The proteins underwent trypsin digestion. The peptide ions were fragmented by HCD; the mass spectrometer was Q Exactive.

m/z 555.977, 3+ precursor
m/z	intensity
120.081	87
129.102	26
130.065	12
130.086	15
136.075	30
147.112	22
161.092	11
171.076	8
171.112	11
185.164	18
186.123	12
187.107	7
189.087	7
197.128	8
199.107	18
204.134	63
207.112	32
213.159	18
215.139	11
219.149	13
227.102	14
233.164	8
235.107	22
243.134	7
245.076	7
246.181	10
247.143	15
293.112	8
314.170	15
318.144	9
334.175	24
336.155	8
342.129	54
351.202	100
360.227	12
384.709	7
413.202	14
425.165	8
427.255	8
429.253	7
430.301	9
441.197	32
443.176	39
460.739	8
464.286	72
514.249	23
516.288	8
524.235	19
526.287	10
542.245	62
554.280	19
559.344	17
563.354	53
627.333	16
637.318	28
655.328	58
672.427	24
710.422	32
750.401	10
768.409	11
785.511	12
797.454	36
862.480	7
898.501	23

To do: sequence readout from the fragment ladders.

The precursor sits at m/z 555.977 with charge 3+, so the neutral mass is 1664.909 Da.

y series | from C-terminus | start H2O + H+ (19.018):
y1 147.112: +128.094 = K
y2 204.134: +57.022 = G
y3 351.202: +147.068 = F
y4 464.286: +113.084 = L/I
y5 563.354: +99.068 = V
y6 710.422: +147.068 = F
y7 797.454: +87.032 = S
y8 898.501: +101.047 = T
From: last y ion; to: whole peptide (MH+); difference: 767.42 = an open gap

b series read N-terminus first; origin at a proton (1.007):
b2 199.107: +198.100 = a gap that may be P + T (this step gives no order)
b4 443.176: +244.069 = a gap that may be D + E, or M(+15.99) + P (this step gives no order)
b5 542.245: +99.069 = V
b6 655.328: +113.083 = L/I
b7 768.409: +113.081 = L/I

What the steps support is {198.100}{244.069}VLLTSFVLFGK; they leave the rest open. Each L may be isoleucine.

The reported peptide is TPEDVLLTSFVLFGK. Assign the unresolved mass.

TP weighs 198.100, for the gap of 198.100.
ED weighs 244.070, for the gap of 244.069.
Peptide mass: 1664.903 Da (calculated).

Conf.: high
Fragment ions:
351.202	y3+
120.081	imm F
464.286	y4+
204.134	y2+
542.245	b5+
655.328	b6+
342.129	internal-PED
563.354	y5+
443.176	b4+
797.454	y7+
710.422	y6+
441.197	internal-PEDV
207.112	internal-SF-CO
637.318	b6-H2O+
129.102	y1-H2O+
334.175	y3-NH3+
898.501	y8+
514.249	a5+
235.107	internal-SF
147.112	y1+
524.235	b5-H2O+
554.280	internal-PEDVL
213.159	internal-VL
185.164	internal-VL-CO
199.107	b2+
627.333	a6+
247.143	internal-FV
130.086	y1-NH3+
227.102	internal-PE
219.149	internal-FV-CO
360.227	internal-FVL
186.123	y2-H2O+
215.139	internal-LT
768.409	b7+
171.112	a2+
161.092	internal-TS-CO
750.401	b7-H2O+
318.144	internal-TSF-H2O
425.165	b4-H2O+
197.128	internal-LT-H2O
171.076	internal-TS-H2O
336.155	internal-TSF
187.107	y2-NH3+
245.076	internal-ED
189.087	internal-TS